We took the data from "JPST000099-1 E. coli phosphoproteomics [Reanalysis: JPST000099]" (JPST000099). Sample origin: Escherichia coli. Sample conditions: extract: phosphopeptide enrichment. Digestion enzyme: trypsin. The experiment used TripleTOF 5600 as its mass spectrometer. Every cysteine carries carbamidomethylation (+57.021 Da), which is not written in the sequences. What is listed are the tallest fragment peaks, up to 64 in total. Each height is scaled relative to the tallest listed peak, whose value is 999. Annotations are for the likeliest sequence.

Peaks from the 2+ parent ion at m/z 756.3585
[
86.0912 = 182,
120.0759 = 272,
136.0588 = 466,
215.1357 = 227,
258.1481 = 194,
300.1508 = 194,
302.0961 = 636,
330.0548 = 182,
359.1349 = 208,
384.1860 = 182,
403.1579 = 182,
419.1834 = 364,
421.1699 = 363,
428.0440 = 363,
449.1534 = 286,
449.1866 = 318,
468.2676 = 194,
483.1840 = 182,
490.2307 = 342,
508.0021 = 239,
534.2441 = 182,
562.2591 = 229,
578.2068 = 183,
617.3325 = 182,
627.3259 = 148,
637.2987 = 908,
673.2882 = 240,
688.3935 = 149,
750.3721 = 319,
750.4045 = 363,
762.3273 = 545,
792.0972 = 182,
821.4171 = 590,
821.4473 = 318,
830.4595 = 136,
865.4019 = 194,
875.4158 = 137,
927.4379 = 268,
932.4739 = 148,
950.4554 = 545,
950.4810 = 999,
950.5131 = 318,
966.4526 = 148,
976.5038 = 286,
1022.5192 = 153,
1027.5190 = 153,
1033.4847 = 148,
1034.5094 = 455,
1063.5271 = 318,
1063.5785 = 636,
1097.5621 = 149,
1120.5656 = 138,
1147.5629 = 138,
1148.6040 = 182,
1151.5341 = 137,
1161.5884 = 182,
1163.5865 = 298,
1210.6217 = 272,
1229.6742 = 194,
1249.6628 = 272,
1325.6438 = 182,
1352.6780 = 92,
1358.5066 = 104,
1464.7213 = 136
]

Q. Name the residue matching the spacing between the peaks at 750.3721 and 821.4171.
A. gap=71.0450; residue=alanine (A); residue mass=71.0371

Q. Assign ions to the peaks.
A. 419.1834 y3; 490.2307 y4; 637.2987 y5; 750.3721 y6; 821.4171 y7; 950.4554 y8; 1063.5271 y9; 1210.6217 y10; 1325.6438 y11; 302.0961 b3; 562.2591 b5; 762.3273 b7; 875.4158 b8; 673.2882 b6-H2O

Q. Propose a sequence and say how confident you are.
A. ADDFIEALFARED
Confidence: very strong
Lower-ranked matches: none found

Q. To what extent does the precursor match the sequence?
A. Compared with the calculated m/z (756.3543), the error amounts to +5.6 ppm.

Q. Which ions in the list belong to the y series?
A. y3, y4, y5, y6, y7, y8, y9, y10 and y11.

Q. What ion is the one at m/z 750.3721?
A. Identity of m/z 750.3721: y6 - the last 6 residues (LFARED), charge 1+.